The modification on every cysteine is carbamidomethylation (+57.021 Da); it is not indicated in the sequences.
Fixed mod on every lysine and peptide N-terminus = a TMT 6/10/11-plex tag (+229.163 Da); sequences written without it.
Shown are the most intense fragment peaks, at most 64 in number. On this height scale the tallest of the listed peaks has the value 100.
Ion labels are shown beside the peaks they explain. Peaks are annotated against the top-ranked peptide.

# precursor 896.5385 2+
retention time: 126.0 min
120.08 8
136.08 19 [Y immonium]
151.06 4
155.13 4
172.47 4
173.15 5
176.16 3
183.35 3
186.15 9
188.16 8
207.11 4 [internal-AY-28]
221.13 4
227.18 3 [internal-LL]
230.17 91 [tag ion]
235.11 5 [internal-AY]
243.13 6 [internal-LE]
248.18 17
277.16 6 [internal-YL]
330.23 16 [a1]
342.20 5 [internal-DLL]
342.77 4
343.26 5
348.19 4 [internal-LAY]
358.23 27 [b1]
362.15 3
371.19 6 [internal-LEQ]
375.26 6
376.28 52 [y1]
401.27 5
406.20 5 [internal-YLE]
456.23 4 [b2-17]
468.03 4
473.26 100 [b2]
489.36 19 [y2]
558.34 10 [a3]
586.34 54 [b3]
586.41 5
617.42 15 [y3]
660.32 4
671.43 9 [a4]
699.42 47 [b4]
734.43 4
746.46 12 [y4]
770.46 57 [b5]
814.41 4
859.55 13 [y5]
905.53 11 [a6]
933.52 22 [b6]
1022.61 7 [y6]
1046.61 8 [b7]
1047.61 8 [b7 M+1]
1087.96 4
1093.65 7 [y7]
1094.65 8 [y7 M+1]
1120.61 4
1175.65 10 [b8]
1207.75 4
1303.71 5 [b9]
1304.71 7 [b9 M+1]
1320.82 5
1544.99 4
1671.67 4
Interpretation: QDLLAYLEQIK (very strong)
Modifications: only the fixed ones | Chemical formula: C77[13C]8H140N16[15N]2O23 | Theoretical neutral mass: 1791.0548 Da | Matched intensity: 83%

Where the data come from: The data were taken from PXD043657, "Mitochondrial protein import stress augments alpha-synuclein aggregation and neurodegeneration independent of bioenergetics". The origin of the sample is Mus musculus. The sample: material: spinal cord, Triton X-100 insoluble fraction; extract: 0.5% Triton X-100 insoluble fraction. Digestion of the proteins employed trypsin. Instrument for these spectra: Orbitrap Fusion Lumos.